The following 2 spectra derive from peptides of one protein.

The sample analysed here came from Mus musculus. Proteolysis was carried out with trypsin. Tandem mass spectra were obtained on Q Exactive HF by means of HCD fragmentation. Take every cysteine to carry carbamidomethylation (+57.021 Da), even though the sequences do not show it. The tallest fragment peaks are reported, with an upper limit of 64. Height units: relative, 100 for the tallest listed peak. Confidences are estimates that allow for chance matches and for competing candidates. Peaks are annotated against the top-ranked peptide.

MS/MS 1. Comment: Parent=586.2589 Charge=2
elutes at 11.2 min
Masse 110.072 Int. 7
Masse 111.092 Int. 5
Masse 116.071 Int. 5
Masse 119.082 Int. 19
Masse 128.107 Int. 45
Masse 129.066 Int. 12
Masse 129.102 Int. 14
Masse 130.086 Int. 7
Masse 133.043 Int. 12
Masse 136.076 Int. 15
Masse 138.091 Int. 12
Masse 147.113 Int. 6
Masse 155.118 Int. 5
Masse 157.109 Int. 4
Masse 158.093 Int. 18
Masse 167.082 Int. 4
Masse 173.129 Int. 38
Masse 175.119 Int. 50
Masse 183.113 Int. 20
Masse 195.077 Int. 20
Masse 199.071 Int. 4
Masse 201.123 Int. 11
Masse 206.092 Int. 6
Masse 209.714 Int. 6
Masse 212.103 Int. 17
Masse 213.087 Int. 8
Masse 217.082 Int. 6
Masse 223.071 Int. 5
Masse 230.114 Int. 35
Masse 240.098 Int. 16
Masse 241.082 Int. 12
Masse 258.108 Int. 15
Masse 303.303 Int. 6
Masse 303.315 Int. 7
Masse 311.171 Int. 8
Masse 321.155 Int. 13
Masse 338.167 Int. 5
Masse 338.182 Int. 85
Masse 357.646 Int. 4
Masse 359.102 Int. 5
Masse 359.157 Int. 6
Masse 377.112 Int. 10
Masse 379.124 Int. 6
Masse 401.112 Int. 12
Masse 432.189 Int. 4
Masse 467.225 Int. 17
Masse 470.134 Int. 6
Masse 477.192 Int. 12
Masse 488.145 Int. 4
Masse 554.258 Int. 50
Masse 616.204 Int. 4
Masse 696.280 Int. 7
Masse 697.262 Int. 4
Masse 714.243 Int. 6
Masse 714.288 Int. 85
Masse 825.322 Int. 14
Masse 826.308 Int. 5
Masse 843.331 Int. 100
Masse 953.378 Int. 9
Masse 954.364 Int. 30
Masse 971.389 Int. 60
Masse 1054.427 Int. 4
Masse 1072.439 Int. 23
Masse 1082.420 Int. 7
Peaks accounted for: y1 +R (175.119), y2 +Y (338.182), y3 +E (467.225), y4 +S (554.258), y5 +C (714.288), y5++ (357.646), y6 +E (843.331), y7 +Q (971.389), y8 +T (1072.439), b2 +VT (201.123), y1-H2O (157.109), y1-NH3 (158.093), y2-NH3 (321.155), y5-H2O (696.280), y5-NH3 (697.262), y6-H2O (825.322), y6-NH3 (826.308), y7-H2O (953.378), y7-NH3 (954.364), y7-H2O++ (477.192), y8-H2O (1054.427), b2-H2O (183.113), b3-H2O (311.171), a2 (173.129), internal-SE-H2O (199.071), internal-TQ-H2O (212.103), internal-SE (217.082), internal-TQ (230.114), internal-QE-H2O (240.098), internal-QE (258.108), internal-ECS-H2O (359.102), internal-TQE (359.157), internal-ECS (377.112), imm C(cam) (133.043), imm Y (136.076)
Putative peptide: VTQECSEYR
Est. probability: 99%

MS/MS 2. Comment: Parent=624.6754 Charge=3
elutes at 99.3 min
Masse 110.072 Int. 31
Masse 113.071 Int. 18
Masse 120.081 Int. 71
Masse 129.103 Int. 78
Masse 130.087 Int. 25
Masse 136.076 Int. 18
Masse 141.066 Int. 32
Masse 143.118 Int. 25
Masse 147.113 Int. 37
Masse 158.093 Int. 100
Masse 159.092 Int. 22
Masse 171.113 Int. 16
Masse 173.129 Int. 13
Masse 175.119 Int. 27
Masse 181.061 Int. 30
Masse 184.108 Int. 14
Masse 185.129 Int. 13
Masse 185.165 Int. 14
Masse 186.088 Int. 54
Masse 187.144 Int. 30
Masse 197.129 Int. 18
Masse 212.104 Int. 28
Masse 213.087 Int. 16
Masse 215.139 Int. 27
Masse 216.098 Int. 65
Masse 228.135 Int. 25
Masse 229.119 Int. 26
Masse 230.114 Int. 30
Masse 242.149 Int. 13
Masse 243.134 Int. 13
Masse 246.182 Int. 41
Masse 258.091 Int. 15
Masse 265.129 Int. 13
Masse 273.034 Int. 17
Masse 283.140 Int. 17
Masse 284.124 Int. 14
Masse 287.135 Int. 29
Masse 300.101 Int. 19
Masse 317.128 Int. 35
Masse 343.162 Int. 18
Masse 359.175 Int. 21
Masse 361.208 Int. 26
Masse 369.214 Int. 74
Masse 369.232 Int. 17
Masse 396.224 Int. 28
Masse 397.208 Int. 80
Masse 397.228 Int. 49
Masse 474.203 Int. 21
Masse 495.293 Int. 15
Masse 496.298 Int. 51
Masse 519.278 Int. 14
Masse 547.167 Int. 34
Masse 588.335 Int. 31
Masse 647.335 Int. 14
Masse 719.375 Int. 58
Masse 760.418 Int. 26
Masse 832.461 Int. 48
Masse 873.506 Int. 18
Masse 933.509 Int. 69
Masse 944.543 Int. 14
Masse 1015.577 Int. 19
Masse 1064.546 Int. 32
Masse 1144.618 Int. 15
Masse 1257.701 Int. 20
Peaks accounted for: y1 +K (147.113), y4 +EKD (519.278), y5 +Q (647.335), y6 +L (760.418), y7 +I (873.506), y8 +A (944.543), y9 +A (1015.577), y10 +E (1144.618), y11 +L (1257.701), b2 +SQ (216.098), b3 +A (287.135), y1-H2O (129.103), y1-NH3 (130.087)
Putative peptide: SQAVTQLEAAILQEKDK
Est. probability: 99%

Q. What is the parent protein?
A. Envoplakin (Evpl, Q9D952).